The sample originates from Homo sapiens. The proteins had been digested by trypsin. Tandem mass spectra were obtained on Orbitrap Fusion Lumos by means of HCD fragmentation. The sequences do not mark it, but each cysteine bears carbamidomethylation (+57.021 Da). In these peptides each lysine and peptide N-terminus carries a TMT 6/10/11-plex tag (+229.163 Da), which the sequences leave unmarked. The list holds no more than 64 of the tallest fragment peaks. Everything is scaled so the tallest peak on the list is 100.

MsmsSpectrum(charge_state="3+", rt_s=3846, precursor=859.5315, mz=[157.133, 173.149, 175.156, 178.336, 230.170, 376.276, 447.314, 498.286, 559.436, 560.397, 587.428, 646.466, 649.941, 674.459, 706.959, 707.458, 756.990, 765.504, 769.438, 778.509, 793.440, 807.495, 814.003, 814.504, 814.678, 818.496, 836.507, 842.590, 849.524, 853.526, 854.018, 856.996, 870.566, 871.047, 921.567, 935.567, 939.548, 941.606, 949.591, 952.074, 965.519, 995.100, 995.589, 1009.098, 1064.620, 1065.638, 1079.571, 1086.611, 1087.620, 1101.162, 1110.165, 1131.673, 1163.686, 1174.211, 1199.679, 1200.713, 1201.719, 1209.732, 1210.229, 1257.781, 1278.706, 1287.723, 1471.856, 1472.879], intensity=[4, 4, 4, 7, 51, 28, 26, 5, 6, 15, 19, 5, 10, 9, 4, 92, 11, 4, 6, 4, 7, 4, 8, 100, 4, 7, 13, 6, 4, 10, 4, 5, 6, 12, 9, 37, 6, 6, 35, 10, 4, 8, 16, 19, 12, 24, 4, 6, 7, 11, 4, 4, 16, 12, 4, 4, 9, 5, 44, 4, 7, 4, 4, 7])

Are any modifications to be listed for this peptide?
The answer is no.

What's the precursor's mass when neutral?
2575.573 Da = 3 × (m/z − 1.00728).

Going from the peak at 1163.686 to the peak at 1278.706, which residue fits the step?
The spacing comes out at 115.020. That corresponds to aspartate (D), residue mass 115.027.

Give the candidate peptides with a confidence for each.
KSPVAKDVDLEFLAK (high, 99%)

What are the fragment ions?
- whole tag, 230.170
- y(1), 376.276
- y(2), 447.314
- a(1), 559.436
- y(3), 560.397
- b(1), 587.428
- a(2), 646.466
- b(6)^2, 649.941
- b(2), 674.459
- y(4), 707.458
- b(8)^2, 756.990
- b(9)^2, 814.504
- y(10)^2, 818.496
- y(5), 836.507
- p-H2O^3, 853.526
- y(11)^2, 854.018
- b(10)^2, 871.047
- b(11)^2, 935.567
- b(5), 941.606
- y(6), 949.591
- y(13)^2, 952.074
- y(14)^2, 995.589
- b(12)^2, 1009.098
- y(7), 1064.620
- b(13)^2, 1065.638
- b(14)^2, 1101.162
- y(8), 1163.686
- y(9), 1278.706

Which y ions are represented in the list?
y1, y2, y3, y4, y5, y6, y7, y8, y9, y10, y11, y13 and y14.

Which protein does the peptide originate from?
Transitional endoplasmic reticulum ATPase (VCP, P55072), residues 663 to 677.